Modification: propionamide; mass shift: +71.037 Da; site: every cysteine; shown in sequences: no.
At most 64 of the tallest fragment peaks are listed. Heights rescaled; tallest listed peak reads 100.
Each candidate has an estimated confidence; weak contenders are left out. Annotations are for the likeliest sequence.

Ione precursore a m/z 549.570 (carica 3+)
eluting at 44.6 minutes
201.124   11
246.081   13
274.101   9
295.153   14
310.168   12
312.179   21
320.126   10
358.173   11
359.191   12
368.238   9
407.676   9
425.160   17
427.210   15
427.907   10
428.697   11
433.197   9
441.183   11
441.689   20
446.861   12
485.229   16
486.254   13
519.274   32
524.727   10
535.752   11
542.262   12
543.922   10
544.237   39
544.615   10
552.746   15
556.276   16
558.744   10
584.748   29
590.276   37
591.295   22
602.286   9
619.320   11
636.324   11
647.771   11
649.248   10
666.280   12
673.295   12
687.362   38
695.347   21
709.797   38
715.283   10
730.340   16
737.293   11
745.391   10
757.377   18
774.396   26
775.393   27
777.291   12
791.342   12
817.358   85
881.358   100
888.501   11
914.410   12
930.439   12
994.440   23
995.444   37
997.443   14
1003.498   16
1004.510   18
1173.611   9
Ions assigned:
312.179,y2
427.210,y3
590.276,y4
881.358,y7
441.183,y7 2+
994.440,y8
584.748,y9 2+
666.280,y10 2+
709.797,y11 2+
295.153,y2-NH3
817.358,y7-CH4SO
930.439,y8-CH4SO
552.746,y9-CH4SO 2+
201.124,a2
Possible peptides:
1. DLSYCLSGM(ox)YDHR	99%
Mods: oxidation on M9
Molecular formula: C69H103N19O24S2
Monoisotopic mass: 1645.6865 Da
Share of listed intensity explained: 36%
Bonds covered: 8 of 12
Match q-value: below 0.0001
Source protein: Heterogeneous nuclear ribonucleoprotein F (HNRNPF, P52597)

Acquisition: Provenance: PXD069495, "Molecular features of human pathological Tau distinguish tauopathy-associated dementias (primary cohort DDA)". Sample species: Homo sapiens. Sample details: material: cerebral cortex; clinical group: chronic traumatic encephalopathy; extract: sarkosyl-insoluble fraction. Enzyme used for proteolysis: trypsin. The data come from timsTOF Pro.